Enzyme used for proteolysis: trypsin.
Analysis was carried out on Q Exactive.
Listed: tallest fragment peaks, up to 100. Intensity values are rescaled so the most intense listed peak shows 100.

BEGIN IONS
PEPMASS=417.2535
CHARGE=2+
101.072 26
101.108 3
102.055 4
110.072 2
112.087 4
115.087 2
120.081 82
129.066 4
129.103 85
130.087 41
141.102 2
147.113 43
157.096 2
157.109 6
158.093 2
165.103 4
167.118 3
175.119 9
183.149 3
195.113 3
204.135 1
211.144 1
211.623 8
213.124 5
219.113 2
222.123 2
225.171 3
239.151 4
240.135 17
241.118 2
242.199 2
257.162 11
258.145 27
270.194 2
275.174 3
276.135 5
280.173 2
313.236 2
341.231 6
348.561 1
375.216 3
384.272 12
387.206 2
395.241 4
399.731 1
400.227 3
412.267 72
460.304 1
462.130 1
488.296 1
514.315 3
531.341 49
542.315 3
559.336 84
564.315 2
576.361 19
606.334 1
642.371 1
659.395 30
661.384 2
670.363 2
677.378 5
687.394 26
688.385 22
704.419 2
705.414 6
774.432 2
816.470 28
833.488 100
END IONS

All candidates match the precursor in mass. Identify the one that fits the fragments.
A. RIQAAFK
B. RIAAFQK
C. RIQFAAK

Chosen: B (RIAAFQK).

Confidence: near certain
Labelled peaks: 147.11 = y1 +K; 275.17 = y2 +Q; 564.32 = y5 +AAF; 270.19 = b2 +RI; 341.23 = b3 +A; 412.27 = b4 +A; 559.34 = b5 +F; 280.17 = b5++; 687.39 = b6 +Q; 129.10 = y1-H2O; 130.09 = y1-NH3; 257.16 = y2-H2O; 258.15 = y2-NH3; 395.24 = b4-NH3; 670.36 = b6-NH3; 242.20 = a2; 313.24 = a3; 384.27 = a4; 531.34 = a5; 219.11 = AF internal; 276.14 = FQ internal; 101.07 = imm. Q; 101.11 = imm. K; 112.09 = imm. R-NH3; 120.08 = imm. F